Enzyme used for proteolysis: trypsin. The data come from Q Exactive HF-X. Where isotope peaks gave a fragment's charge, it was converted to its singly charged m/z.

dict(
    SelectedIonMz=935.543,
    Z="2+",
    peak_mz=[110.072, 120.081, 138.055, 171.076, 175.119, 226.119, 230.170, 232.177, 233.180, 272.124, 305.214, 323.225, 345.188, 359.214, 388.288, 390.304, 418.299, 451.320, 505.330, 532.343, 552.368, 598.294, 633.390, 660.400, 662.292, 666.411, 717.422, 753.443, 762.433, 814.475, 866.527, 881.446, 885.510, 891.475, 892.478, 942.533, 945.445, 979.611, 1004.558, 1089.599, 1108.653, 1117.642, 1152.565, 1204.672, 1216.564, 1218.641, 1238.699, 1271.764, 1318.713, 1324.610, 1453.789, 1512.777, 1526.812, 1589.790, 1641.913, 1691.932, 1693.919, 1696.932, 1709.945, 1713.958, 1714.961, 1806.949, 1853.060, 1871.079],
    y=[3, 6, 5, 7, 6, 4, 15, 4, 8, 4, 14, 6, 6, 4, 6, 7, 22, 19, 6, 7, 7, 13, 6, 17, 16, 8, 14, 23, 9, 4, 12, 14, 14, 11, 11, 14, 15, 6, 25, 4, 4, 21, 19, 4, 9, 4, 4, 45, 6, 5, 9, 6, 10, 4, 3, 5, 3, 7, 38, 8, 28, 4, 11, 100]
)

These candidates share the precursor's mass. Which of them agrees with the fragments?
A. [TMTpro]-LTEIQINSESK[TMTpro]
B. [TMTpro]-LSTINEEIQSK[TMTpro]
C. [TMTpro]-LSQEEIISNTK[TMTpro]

Best fit: C

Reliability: 99%
What each peak is:
- y(1), 451.320
- y(2), 552.368
- y(3), 666.411
- y(4), 753.443
- y(5), 866.527
- y(6), 979.611
- y(7), 1108.653
- b(1), 418.299
- b(2), 505.330
- b(3), 633.390
- b(4), 762.433
- b(5), 891.475
- b(6), 1004.558
- b(7), 1117.642
- b(8), 1204.672
- b(9), 1318.713
- a(1), 390.304
- intact tag, 305.214
- b(5) 13C, 892.478